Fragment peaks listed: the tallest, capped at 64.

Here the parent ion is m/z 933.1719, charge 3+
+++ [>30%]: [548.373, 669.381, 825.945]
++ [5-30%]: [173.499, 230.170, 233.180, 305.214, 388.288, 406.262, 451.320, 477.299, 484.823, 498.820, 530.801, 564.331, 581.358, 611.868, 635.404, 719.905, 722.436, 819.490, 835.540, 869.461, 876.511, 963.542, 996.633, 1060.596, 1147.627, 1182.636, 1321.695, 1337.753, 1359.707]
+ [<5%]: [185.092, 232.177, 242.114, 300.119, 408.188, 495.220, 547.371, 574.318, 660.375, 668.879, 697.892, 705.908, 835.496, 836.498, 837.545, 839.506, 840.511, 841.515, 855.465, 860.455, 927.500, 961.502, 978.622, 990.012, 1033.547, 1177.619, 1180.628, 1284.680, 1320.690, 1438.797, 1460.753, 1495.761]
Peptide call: [TMTpro]-TASK[TMTpro]PEDTPDSPSGPSSPK[TMTpro]
Probability correct: 0.99
Mods: a TMTpro tag on the N-terminus, a TMTpro tag on K4 and a TMTpro tag on K19
Elemental formula: C102[13C]21H200N24[15N]6O42
Precursor mass error: -0.9 ppm
Share of listed intensity explained: 74%
Ion assignments: 451.320: y1 | 548.373: y2 | 635.404: y3 | 722.436: y4 | 819.490: y5 | 876.511: y6 | 963.542: y7 | 1060.596: y8 | 530.801: y8^2+ | 1147.627: y9 | 574.318: y9^2+ | 1359.707: y11 | 1460.753: y12 | 406.262: b1 | 477.299: b2 | 564.331: b3 | 996.633: b4 | 498.820: b4^2+ | 611.868: b6^2+ | 1337.753: b7 | 669.381: b7^2+ | 1438.797: b8 | 719.905: b8^2+ | 825.945: b10^2+ | 869.461: b11^2+ | 961.502: b13^2+ | 990.012: b14^2+ | 978.622: b4-18 | 660.375: b7-18^2+ | 860.455: b11-18^2+ | 927.500: precursor-17^3+ | 185.092: int. SP | 242.114: int. PSG | 300.119: int. PDS | 305.214: cleaved tag

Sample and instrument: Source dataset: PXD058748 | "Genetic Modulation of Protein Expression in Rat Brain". Sample: Rattus norvegicus. The sample: material: whole brain. The digest was prepared with trypsin. Run on Orbitrap Fusion, fragmented with HCD.